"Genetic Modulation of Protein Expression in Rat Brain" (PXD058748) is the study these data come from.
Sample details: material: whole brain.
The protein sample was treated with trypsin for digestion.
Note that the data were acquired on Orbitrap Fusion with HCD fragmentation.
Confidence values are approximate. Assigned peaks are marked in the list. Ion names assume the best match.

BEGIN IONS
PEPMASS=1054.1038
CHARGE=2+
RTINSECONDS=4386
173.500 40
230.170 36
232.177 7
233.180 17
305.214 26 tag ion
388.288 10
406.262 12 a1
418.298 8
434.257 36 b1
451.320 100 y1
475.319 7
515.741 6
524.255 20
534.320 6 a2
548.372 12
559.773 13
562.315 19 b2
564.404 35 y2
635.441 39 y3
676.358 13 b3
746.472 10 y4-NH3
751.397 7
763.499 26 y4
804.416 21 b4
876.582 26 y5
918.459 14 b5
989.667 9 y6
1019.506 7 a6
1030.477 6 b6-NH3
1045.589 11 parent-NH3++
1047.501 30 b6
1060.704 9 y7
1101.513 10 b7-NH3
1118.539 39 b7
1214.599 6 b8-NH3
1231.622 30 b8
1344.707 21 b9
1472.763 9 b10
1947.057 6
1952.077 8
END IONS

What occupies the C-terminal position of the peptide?
Lysine (K)

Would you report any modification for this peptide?
Yes, the peptide bears a TMTpro tag on the N-terminus and a TMTpro tag on K13.

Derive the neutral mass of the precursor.
2106.193 Da. Working: subtract the proton mass 1.00728 from the m/z, then multiply by 2.

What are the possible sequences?
(+304.21)-EQNQNEALLQAIK(+304.21) - 0.99

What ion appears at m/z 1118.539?
You are looking at b7 at m/z 1118.539, which corresponds to the first 7 residues (EQNQNEA), charge 1+.

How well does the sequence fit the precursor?
Calculation gives m/z 1054.1038, hence an error of 0.0 ppm.